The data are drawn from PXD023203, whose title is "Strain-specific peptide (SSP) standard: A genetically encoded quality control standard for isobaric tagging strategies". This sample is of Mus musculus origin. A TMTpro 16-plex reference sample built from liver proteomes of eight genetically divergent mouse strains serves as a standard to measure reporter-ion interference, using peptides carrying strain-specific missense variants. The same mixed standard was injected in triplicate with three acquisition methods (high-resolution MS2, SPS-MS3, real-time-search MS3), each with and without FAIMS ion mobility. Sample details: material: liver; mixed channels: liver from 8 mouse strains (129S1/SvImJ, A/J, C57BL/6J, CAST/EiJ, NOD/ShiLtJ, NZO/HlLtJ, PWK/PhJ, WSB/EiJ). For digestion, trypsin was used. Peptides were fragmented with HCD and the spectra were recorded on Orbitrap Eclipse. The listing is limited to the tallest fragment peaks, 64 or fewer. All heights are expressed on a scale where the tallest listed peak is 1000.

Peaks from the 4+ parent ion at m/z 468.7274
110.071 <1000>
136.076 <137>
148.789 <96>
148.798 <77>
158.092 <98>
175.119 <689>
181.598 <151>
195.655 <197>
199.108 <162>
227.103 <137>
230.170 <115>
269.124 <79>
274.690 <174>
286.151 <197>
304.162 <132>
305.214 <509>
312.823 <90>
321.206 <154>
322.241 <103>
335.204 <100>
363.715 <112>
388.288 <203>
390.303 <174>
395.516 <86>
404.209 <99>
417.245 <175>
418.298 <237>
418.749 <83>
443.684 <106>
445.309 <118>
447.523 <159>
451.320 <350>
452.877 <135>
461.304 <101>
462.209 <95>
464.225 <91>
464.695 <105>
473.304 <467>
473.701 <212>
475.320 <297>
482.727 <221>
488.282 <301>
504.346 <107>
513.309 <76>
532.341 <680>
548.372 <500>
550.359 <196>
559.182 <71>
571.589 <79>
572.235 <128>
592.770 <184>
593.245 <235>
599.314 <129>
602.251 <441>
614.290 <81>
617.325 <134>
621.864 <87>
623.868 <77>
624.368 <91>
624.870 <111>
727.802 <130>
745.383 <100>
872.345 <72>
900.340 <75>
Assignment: (+304.21)-IGGHGAEYGAEALER plus a calcium ion in place of two protons (+37.947 Da), site not determined (prob. 0.90)
Precursor neutral mass: 1870.880 Da
Assignments:
110.071 <1000> (H immonium)
136.076 <137> (Y immonium)
148.789 <96> (none)
148.798 <77> (none)
158.092 <98> (y1-NH3)
175.119 <689> (y1)
181.598 <151> (none)
195.655 <197> (none)
199.108 <162> (none)
227.103 <137> (none)
230.170 <115> (none)
269.124 <79> (none)
274.690 <174> (none)
286.151 <197> (y2-H2O)
304.162 <132> (y2)
305.214 <509> (intact tag)
312.823 <90> (none)
321.206 <154> (none)
322.241 <103> (none)
335.204 <100> (b4 2+)
363.715 <112> (b5 2+)
388.288 <203> (none)
390.303 <174> (a1)
395.516 <86> (none)
404.209 <99> (none)
417.245 <175> (y3)
418.298 <237> (b1)
418.749 <83> (none)
443.684 <106> (none)
445.309 <118> (none)
447.523 <159> (y12 3+)
451.320 <350> (none)
452.877 <135> (none)
461.304 <101> (none)
462.209 <95> (none)
464.225 <91> (precursor-H2O 4+)
464.695 <105> (none)
473.304 <467> (none)
473.701 <212> (none)
475.320 <297> (b2)
482.727 <221> (b7 2+)
488.282 <301> (y4)
504.346 <107> (a3)
513.309 <76> (none)
532.341 <680> (b3)
548.372 <500> (none)
550.359 <196> (none)
559.182 <71> (none)
571.589 <79> (none)
572.235 <128> (none)
592.770 <184> (b9 2+)
593.245 <235> (y11-H2O 2+)
599.314 <129> (y5-H2O)
602.251 <441> (y11 2+)
614.290 <81> (none)
617.325 <134> (y5)
621.864 <87> (none)
623.868 <77> (none)
624.368 <91> (none)
624.870 <111> (none)
727.802 <130> (y14 2+)
745.383 <100> (y7)
872.345 <72> (none)
900.340 <75> (none)